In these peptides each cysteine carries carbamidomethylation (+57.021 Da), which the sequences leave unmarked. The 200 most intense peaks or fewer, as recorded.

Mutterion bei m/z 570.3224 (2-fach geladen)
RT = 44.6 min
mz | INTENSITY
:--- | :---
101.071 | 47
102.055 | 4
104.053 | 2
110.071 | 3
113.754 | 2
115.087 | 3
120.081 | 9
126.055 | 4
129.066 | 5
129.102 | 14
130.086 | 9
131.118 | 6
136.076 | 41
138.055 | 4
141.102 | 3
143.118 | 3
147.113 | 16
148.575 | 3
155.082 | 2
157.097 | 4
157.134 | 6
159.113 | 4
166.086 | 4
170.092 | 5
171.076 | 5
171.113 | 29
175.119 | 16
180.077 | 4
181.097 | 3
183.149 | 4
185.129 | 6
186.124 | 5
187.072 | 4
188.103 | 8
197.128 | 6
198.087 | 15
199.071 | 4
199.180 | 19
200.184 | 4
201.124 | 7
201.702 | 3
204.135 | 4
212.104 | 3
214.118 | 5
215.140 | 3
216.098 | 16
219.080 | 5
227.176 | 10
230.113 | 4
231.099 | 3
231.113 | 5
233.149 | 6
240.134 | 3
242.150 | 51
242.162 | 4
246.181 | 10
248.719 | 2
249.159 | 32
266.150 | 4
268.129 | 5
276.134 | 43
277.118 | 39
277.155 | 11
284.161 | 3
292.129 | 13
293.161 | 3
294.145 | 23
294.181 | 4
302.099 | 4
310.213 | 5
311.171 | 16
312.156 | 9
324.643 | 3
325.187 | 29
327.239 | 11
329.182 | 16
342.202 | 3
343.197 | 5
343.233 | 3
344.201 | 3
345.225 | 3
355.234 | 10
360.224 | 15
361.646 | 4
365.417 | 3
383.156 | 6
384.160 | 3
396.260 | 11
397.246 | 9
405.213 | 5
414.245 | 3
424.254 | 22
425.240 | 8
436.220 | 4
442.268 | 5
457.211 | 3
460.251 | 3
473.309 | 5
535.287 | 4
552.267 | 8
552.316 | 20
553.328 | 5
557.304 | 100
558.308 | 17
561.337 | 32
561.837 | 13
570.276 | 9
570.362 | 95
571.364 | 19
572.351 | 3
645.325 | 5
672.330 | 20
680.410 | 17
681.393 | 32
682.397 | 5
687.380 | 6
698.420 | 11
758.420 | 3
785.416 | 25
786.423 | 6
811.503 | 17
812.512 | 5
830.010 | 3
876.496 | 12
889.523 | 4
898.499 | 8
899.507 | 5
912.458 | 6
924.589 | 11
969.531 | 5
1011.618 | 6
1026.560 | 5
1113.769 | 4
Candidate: LGALLDPAVDR
Certainty: 0.99
PTMs: none; Formula: C50H86N14O16; Calculated monoisotopic mass: 1138.6346 Da; Matched intensity: 22%; Bond coverage: 8 of 10; From protein: Putative cardiolipin synthase (pgsA2, P9WPG5); Location: 68-78; Taxon: Mycobacterium tuberculosis; Measured neutral mass: 1138.630 Da; Residues the ladder does not order: A8-D10
Peak identities: 557.304 is y5 | 242.150 is b3 | 171.113 is b2 | 785.416 is y7 | 672.330 is y6 | 558.308 is y5 13C | 175.119 is y1 | 327.239 is a4 | 355.234 is b4 | 898.499 is y8 | 786.423 is y7 13C | 899.507 is y8 13C | 1026.560 is y10 | 969.531 is y9 | 460.251 is y4 | 342.202 is internal-LLD | 143.118 is a2

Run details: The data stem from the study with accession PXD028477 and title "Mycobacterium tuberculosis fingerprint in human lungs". The study's record names Homo sapiens and Mycobacterium tuberculosis H37Rv. Sample conditions: material: exhaled breath condensate; extract: total protein, trypsin digest. The peptides result from digestion with trypsin. The instrument in this experiment was Q Exactive HF-X.